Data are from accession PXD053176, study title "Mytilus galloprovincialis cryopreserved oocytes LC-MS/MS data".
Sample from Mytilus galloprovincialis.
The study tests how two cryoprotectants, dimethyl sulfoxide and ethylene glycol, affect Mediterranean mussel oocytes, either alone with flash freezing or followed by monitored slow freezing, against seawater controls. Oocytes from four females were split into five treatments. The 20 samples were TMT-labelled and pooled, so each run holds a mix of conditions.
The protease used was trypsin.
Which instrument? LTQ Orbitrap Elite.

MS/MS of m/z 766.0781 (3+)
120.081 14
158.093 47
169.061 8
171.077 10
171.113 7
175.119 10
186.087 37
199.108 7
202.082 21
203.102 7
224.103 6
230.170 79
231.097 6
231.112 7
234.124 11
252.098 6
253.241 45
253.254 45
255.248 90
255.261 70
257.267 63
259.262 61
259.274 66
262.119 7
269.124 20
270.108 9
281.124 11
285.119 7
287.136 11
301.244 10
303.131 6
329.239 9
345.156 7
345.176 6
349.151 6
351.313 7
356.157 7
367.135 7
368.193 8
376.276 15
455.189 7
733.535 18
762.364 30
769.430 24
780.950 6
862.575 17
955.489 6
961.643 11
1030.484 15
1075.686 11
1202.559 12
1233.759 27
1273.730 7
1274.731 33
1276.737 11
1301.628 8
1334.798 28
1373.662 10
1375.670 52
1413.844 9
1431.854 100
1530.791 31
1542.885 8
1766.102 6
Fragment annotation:
376.28  y1 +K[TMT6plex]
733.54  y2 +K[TMT6plex]
862.58  y3 +E
961.64  y4 +V
1075.69  y5 +N
1233.76  y7 +GT
1334.80  y8 +T
1431.85  y9 +P
780.95  y10²⁺ +E
186.09  b2 +NA
287.14  b3 +T
1413.84  y9-H2O
1542.89  y10-H2O
169.06  b2-NH3
269.12  b3-H2O
270.11  b3-NH3
356.16  b4-H2O
158.09  a2
285.12  internal TSN-H2O
303.13  internal TSN
349.15  internal SNF
120.08  F immonium
230.17  intact tag
Best hit: NATSNFTEPTGTNVEK[TMT6plex]K[TMT6plex] [almost certain]
Calculated monoisotopic mass: 2295.2112 Da | Precursor mass error: +0.5 ppm | Share of listed intensity explained: 37% | Bonds covered: 11 of 16 | Source protein: NADH dehydrogenase [ubiquinone] 1 alpha subcomplex subunit 11 (MGAL_10B031310, A0A8B6EXL9) | Protein positions: 38-54